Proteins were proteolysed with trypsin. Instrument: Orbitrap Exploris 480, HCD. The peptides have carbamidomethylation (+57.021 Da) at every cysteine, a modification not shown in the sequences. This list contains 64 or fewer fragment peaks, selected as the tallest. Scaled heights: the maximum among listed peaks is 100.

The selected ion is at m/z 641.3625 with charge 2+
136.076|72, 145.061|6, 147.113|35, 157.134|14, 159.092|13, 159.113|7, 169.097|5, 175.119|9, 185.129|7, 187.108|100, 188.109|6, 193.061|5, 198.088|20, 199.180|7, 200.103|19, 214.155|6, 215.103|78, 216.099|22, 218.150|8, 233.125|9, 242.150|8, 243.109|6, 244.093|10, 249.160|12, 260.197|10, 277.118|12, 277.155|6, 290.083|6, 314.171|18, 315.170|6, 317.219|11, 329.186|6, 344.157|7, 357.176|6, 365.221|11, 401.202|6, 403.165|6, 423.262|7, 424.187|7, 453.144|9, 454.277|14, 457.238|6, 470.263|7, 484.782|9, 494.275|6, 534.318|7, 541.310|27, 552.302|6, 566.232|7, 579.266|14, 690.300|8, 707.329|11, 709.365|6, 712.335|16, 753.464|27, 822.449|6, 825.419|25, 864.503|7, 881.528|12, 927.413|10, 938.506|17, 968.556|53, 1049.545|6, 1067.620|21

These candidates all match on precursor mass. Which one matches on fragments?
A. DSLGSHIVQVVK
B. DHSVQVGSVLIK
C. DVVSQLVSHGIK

Option C, DVVSQLVSHGIK.

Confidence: high
Fragment assignments: a(2) 187.108 | b(2) 215.103 | y(9) 968.556 | y(1) 147.113 | y(5) 541.310 | y(7) 753.464 | y(10) 1067.620 | b(3) 314.171 | y(4) 454.277 | y(8) 881.528 | y(3) 317.219 | y(2) 260.197 | y(9)(2+) 484.782 | internal QL 242.150 | y(8)-NH3 864.503 | y(10)(2+) 534.318 | internal QL-CO 214.155 | b(4) 401.202
Another precursor seems to contribute: GSAQIICEYLK/2 at m/z 641.33, with b(2) 145.061 | b(3) 216.099 | b(4) 344.157 | y(3) 423.262 | b(5) 457.238 | y(4) 552.302 | y(5) 712.335 | y(6) 825.419 | y(7) 938.506